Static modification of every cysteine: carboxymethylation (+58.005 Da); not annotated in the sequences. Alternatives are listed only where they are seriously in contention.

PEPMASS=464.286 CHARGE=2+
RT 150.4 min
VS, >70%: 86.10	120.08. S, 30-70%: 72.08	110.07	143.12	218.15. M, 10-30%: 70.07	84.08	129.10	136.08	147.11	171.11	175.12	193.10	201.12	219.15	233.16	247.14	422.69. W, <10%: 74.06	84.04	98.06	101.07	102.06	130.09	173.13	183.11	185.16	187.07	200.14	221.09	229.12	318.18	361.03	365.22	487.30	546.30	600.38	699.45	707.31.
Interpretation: EVVIQAIR
Conf.: very high
Competing matches: none in contention
Modified residues: none | Elemental formula: C41H74N12O12 | Calculated monoisotopic mass: 926.5549 Da | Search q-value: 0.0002 | Measured neutral mass: 926.557 Da
Annotated peaks: 86.10 [imm L/I], 72.08 [imm V], 175.12 [y1], 201.12 [a2], 84.04 [imm E-18], 487.30 [y4], 101.07 [imm Q], 102.06 [a1], 600.38 [y5], 229.12 [b2], 699.45 [y6]

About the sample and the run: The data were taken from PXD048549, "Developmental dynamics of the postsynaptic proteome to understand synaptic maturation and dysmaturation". Species listed for the study: Callithrix jacchus and Mus musculus. The sample: health: normal; time: adult; extract: postsynaptic density fraction. Enzyme: trypsin. Fragmentation was carried out by HCD, with Q Exactive HF-X as the instrument.